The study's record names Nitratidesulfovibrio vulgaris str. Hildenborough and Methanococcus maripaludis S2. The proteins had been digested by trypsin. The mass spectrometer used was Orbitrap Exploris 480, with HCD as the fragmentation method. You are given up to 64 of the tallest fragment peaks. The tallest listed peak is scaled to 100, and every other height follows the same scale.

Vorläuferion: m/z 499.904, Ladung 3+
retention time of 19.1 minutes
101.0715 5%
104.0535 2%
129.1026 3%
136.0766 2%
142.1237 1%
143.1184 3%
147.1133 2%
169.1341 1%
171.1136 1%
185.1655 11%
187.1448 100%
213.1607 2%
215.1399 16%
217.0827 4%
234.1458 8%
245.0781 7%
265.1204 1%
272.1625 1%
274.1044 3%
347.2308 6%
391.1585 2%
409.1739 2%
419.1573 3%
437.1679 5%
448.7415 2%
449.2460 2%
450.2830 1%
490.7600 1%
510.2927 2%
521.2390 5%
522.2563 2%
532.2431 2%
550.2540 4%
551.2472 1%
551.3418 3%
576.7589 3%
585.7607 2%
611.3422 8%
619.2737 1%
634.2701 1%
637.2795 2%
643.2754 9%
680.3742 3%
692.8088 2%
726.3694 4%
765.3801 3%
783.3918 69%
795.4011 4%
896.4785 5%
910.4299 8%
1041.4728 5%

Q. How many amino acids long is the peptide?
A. 12 amino acid residues.

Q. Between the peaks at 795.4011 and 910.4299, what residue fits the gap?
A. The residue mass of aspartate (D) is 115.0269, which matches the gap of 115.0288.

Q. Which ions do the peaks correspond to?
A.
mz,ion
147.1133,y1 +K
450.2830,y3 +FR
680.3742,y5 +ET
795.4011,y6 +D
910.4299,y7 +D
1041.4728,y8 +M
521.2390,y8^2
585.7607,y9^2 +E
643.2754,y10^2 +D
692.8088,y11^2 +V
213.1607,b2 +LV
129.1026,y1-H2O
576.7589,y9-H2O^2
634.2701,y10-H2O^2
185.1655,a2
104.0535,imm. M

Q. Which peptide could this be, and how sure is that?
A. LVDEMDDETFRK
Conf.: 99%
Probably co-isolated: TLGDTYLSK, 2+, precursor 499.27. Ions: b2 215.1399, y2 234.1458, b3 272.1625, y3 347.2308, y4 510.2927, y5 611.3422, y6 726.3694, y7 783.3918, y8 896.4785